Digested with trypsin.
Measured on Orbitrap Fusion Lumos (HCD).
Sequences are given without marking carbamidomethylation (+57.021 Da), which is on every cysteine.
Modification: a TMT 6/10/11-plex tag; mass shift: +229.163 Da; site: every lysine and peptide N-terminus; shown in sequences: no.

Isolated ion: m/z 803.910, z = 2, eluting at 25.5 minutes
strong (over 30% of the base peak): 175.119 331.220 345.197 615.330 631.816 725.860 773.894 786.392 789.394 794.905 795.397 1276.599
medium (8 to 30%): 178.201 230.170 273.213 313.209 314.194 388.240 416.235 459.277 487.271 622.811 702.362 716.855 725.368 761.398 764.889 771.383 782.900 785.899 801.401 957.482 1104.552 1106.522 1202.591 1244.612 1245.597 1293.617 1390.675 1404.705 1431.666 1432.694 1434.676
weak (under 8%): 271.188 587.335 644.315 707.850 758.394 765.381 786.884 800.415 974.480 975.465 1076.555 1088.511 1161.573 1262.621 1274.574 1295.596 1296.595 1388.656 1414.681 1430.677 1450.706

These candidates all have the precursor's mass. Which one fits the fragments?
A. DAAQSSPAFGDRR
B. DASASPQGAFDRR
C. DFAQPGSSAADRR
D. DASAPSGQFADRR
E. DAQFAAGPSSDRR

(A)
Ion matches (b and y): 16 for A, 12 for B, 9 for C, 12 for D and 10 for E.

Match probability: 99%
Fragment annotation: 175.12 y1; 230.17 tag ion; 313.21 y2-H2O; 314.19 y2-NH3; 331.22 y2; 345.20 b1; 388.24 a2; 416.24 b2; 459.28 a3; 487.27 b3; 587.34 a4; 615.33 b4; 622.81 y12-H2O(2+); 631.82 y12(2+); 644.32 internal PAFGDR; 702.36 b5; 707.85 b12-H2O(2+); 716.86 b12(2+); 761.40 a6; 771.38 b6-H2O; 789.39 b6; 794.91 parent-H2O(2+); 795.40 parent-NH3(2+); 800.42 y7-H2O; 801.40 y7-NH3; 957.48 b8; 974.48 y9-H2O; 975.47 y9-NH3; 1076.56 a9; 1104.55 b9; 1161.57 b10; 1244.61 y12-H2O; 1245.60 y12-NH3; 1262.62 y12; 1276.60 b11; 1404.71 a12; 1414.68 b12-H2O; 1432.69 b12